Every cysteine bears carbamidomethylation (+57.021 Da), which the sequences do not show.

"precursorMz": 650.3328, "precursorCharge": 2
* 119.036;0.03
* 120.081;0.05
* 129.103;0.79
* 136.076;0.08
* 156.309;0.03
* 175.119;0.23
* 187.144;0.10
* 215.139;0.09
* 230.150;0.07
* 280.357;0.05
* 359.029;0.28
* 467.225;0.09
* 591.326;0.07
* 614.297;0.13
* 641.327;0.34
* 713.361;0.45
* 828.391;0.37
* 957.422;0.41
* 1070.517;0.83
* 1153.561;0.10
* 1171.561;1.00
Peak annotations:
m/z 175.119: y1 +R
m/z 467.225: y3 +YE
m/z 614.297: y4 +F
m/z 713.361: y5 +V
m/z 828.391: y6 +D
m/z 957.422: y7 +E
m/z 1070.517: y8 +L
m/z 1171.561: y9 +T
m/z 230.150: b2 +KT
m/z 1153.561: y9-H2O
m/z 641.327: precursor-H2O++
m/z 187.144: int. TL-CO
m/z 215.139: int. TL
m/z 120.081: immonium F
m/z 136.076: immonium Y
What it could be:
1. KTLEDVFYER (99%)
Intensity explained: 77%
Bond coverage: 8 of 9
From protein: V-type proton ATPase subunit d 2 (ATP6V0D2, Q8N8Y2)
Position in protein: 287-296
Species: Homo sapiens
Measured neutral mass: 1298.651 Da

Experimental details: Source species: Homo sapiens. These are HCD spectra.